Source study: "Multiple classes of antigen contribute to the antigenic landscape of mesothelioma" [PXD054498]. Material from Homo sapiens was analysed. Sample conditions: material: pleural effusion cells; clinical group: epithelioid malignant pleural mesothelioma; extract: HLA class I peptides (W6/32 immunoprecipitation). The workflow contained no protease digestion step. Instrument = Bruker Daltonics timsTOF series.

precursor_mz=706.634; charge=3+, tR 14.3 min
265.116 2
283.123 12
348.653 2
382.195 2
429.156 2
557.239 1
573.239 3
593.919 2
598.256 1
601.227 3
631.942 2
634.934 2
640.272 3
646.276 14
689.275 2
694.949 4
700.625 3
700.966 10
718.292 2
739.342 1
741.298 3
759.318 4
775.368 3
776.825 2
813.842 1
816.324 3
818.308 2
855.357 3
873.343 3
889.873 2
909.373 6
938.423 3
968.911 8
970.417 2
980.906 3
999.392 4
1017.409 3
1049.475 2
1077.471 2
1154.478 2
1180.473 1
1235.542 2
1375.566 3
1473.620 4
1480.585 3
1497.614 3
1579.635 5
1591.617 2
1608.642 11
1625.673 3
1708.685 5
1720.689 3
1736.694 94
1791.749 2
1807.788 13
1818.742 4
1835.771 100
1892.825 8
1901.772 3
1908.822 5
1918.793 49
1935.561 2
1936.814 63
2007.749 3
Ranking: {"ASSSMHSAGGGSYYHQQVTY": "firm, 99%"}
PTMs: none
Chemical formula: C90H128N26O32S
Theoretical neutral mass: 2116.8909 Da
Intensity explained: 80%
Bonds covered: 11 of 19
Neutral mass: 2116.880 Da
Residues whose order the peaks leave open: A1-H6, S7-G9, G11-S12
Matched peaks: y(2) = 283.123, y(3) = 382.195, y(6) = 775.368, y(7) = 938.423, b(6) = 601.227, b(9) = 816.324, b(10) = 873.343, b(12) = 1017.409, b(13) = 1180.473, b(15) = 1480.585, b(16) = 1608.642, b(17) = 1736.694, b(18) = 1835.771, b(19) = 1936.814, b(19)^2 = 968.911, y(2)-18 = 265.116, b(8)-18 = 741.298, b(12)-18 = 999.392, b(16)-17 = 1591.617, b(18)-17 = 1818.742, b(18)-18^2 = 909.373, b(19)-18 = 1918.793, a(6) = 573.239, a(17) = 1708.685, a(18) = 1807.788, a(19) = 1908.822, p-18^3 = 700.625, p-17^3 = 700.966, internal-YHQQ = 557.239